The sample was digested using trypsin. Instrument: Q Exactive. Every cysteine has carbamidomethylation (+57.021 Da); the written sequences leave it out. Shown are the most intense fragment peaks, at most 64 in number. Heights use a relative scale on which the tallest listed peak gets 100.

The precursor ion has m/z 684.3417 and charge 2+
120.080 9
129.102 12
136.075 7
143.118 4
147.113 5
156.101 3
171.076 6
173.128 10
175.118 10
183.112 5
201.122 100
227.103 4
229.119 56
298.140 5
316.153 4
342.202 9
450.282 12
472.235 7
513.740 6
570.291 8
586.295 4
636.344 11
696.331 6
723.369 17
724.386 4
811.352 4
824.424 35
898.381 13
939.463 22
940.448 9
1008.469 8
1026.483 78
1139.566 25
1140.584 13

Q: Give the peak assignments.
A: [(147.113, "y1 +K"), (450.282, "y3 +FR"), (636.344, "y5 +GE"), (723.369, "y6 +S"), (824.424, "y7 +T"), (939.463, "y8 +D"), (1026.483, "y9 +S"), (513.740, "y9++"), (1139.566, "y10 +I"), (570.291, "y10++"), (229.119, "b2 +DI"), (342.202, "b3 +I"), (129.102, "y1-H2O"), (1008.469, "y9-H2O"), (201.122, "a2"), (120.080, "imm(F)")]

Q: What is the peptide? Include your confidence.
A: {"DIISDTSGEFRK": 0.99}

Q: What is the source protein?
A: Annexin A2 (Anxa2, Q07936), residues 158 to 169.

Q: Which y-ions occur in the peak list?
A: y1, y3, y5, y6, y7, y8, y9 and y10.

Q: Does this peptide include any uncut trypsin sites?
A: The enzyme failed to cut after R11, giving a count of 1.

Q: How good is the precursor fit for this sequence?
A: The theoretical value, m/z 684.3437, yields a relative error of -2.9 ppm.